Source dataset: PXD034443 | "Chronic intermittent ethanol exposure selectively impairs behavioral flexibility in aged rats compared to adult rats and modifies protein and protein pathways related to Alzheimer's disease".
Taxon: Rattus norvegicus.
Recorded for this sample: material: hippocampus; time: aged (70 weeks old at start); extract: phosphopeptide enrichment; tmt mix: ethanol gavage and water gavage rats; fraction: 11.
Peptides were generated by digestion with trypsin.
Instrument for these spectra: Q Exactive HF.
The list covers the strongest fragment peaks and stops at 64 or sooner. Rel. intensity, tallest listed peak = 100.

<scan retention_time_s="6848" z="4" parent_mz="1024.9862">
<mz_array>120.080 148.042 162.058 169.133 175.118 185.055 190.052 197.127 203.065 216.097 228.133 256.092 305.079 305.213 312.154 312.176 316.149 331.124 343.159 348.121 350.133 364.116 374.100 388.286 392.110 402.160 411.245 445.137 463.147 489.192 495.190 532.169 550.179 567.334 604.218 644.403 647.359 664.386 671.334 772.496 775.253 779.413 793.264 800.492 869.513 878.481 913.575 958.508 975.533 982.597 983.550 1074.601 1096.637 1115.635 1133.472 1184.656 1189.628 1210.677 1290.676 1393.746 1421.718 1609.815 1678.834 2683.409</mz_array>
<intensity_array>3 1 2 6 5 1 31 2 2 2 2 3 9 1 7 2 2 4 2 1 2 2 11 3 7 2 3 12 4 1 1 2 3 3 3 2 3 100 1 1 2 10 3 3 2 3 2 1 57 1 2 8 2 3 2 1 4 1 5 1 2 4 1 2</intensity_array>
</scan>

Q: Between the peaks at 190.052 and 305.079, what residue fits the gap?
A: Here the gap is 115.027, a match for aspartate (D) with its residue mass of 115.027.

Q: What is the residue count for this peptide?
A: A total of 34 residues.

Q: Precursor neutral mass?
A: 4095.916 Da, obtained as 4 × (m/z − 1.00728).

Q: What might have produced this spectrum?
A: (+42.01)-M(+15.99)DSASQDINLNS(+79.97)PNK(+304.21)GVLSDFMTDVPVDPGVVHR
Confidence in the match: high, 90%
Runners-up: (+42.01)-M(+15.99)DSASQDINLNSPNK(+304.21)GVLS(+79.97)DFMTDVPVDPGVVHR - very low, 10%

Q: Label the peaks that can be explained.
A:
m/z 120.080: F immonium
m/z 162.058: a1
m/z 169.133: internal VP-CO
m/z 175.118: y1
m/z 185.055: internal DS-H2O
m/z 190.052: b1
m/z 197.127: internal VP
m/z 203.065: internal DS
m/z 216.097: internal SQ
m/z 228.133: internal IN
m/z 305.079: b2
m/z 305.213: whole tag
m/z 312.154: internal DVP
m/z 312.176: y2
m/z 316.149: internal LSD
m/z 331.124: internal SQD
m/z 343.159: internal DIN
m/z 348.121: internal MTD
m/z 350.133: internal SDF
m/z 364.116: a3
m/z 374.100: b3-H2O
m/z 392.110: b3
m/z 402.160: internal ASQD
m/z 411.245: y3
m/z 445.137: b4-H2O
m/z 463.147: b4
m/z 495.190: internal DFMT
m/z 532.169: b5-H2O
m/z 550.179: b5
m/z 567.334: y5
m/z 644.403: internal PNK(+304.21)
m/z 647.359: y6-NH3
m/z 664.386: y6
m/z 775.253: b7-H2O
m/z 779.413: y7
m/z 793.264: b7
m/z 800.492: internal PNK(+304.21)GV
m/z 878.481: y8
m/z 913.575: internal PNK(+304.21)GVL
m/z 958.508: y9-NH3
m/z 975.533: y9
m/z 1074.601: y10
m/z 1133.472: b10
m/z 1189.628: y11
m/z 1290.676: y12
m/z 1421.718: y13
m/z 2683.409: y22

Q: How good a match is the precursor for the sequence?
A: Theoretical m/z 1024.9884; mass error -2.1 ppm.